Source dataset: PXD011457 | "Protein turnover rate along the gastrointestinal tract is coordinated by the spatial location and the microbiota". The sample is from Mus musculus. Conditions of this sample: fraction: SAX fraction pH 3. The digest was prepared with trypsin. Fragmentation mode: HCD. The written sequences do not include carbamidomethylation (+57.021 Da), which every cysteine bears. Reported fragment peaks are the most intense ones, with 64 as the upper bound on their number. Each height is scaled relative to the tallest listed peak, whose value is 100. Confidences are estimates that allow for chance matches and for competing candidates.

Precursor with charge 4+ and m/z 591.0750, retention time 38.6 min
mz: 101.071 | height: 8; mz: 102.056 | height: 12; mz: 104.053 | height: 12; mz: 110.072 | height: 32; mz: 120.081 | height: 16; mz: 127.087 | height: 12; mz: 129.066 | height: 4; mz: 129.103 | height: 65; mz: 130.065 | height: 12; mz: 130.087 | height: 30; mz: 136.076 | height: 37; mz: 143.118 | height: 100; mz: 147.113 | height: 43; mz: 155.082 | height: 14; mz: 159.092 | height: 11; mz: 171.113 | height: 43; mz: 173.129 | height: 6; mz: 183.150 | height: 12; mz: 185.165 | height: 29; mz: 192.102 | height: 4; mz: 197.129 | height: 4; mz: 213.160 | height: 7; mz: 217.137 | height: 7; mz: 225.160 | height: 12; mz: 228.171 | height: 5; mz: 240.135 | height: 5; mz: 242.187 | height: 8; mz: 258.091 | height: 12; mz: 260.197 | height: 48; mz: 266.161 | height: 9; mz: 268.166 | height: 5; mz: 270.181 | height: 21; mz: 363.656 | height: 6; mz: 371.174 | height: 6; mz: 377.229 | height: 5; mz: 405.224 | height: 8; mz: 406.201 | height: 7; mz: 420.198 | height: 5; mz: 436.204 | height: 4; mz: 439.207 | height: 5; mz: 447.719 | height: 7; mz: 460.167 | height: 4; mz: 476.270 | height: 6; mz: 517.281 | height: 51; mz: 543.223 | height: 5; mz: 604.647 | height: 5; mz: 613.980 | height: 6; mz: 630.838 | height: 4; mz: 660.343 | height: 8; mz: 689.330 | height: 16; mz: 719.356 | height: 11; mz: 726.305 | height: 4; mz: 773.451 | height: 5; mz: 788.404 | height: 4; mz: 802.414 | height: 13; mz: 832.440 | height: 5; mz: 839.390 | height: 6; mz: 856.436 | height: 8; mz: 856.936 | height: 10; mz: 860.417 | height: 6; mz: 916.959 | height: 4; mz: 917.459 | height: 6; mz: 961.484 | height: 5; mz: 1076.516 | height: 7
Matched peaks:
  147.113 y1+
  260.197 y2+
  476.270 y4+
  719.356 y6+
  832.440 y7+
  961.484 y8+
  1076.516 y9+
  856.436 y14++
  660.343 y17+++
  171.113 b2+
  270.181 b3+
  129.103 y1-H2O+
  130.087 y1-NH3+
  143.118 a2+
  242.187 a3+
  127.087 int. GP-CO
  155.082 int. GP
  185.165 int. LV-CO
  213.160 int. LV
  266.161 int. HK
  268.166 int. LGP
  405.224 int. GPIH
  460.167 int. NETD
  101.071 Q immonium
  102.056 E immonium
  110.072 H immonium
  856.936 y14++ iso1
Likeliest peptide: GLVLGPIHKNQKDEINETDLK
Probability: 99%
Bond coverage: 11 of 20; From protein: Amino acid transporter heavy chain SLC3A2 (Slc3a2, P10852); Protein positions: 151-171; Order not shown by the fragments: G1-L2, G5-I7, H8-K12, N16-E17, T18-D19
Probable co-eluting peptide: DSKHEELMLGDPCLK/3 at m/z 591.28, with y4+ 517.281, y6+ 689.330, b6+ 726.305, y7+ 802.414, b7+ 839.390